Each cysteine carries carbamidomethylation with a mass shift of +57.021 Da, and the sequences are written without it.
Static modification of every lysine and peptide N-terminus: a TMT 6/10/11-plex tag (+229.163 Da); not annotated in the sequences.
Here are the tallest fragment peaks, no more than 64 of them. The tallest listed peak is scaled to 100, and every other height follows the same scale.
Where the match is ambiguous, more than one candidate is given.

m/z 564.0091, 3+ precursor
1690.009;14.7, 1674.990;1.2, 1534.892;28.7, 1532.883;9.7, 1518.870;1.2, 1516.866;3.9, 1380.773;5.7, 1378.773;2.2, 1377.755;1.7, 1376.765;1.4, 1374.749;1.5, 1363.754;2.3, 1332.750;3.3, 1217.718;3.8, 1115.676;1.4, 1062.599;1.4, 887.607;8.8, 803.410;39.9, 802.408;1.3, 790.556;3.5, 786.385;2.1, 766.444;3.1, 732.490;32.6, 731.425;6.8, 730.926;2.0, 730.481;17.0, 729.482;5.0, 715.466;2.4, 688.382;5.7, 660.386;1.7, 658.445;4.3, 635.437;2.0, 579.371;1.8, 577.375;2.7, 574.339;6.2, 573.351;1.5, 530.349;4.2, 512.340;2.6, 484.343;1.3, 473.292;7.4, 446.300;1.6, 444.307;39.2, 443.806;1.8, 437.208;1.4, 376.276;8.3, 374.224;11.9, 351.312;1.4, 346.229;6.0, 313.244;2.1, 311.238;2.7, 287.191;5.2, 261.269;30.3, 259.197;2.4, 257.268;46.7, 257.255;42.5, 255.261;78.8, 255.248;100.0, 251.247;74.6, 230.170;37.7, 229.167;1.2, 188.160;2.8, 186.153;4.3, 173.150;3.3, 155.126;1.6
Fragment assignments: 376.276 -> y1, 790.556 -> y3, 887.607 -> y4, 444.307 -> y4(2+), 1217.718 -> y7, 287.191 -> b1, 374.224 -> b2, 473.292 -> b3, 574.339 -> b4, 688.382 -> b5, 803.410 -> b6, 786.385 -> b6-NH3, 259.197 -> a1, 346.229 -> a2, 660.386 -> a5, 1690.009 -> precursor, 230.170 -> tag ion
Best hit: GSVTNDPGKK, probability 0.99
Theoretical neutral mass: 1689.0030 Da
Precursor mass error: +1.5 ppm
Share of listed intensity explained: 27%
Backbone bonds with an ion: 8 of 9
Protein match: Sterol carrier protein 2 (A0A3Q2CYW3)
Precursor neutral mass: 1689.005 Da

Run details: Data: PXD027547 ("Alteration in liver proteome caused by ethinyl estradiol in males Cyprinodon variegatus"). The sample derives from Cyprinodon variegatus. Sample details: run type: fraction series; material: liver; sex: male; TMT mix: 5 ethinyl estradiol 100 ng/L pools and 5 solvent control (DMSO) pools; time: 7 days exposure. Protein cleavage by trypsin. Measured on LTQ Orbitrap Elite.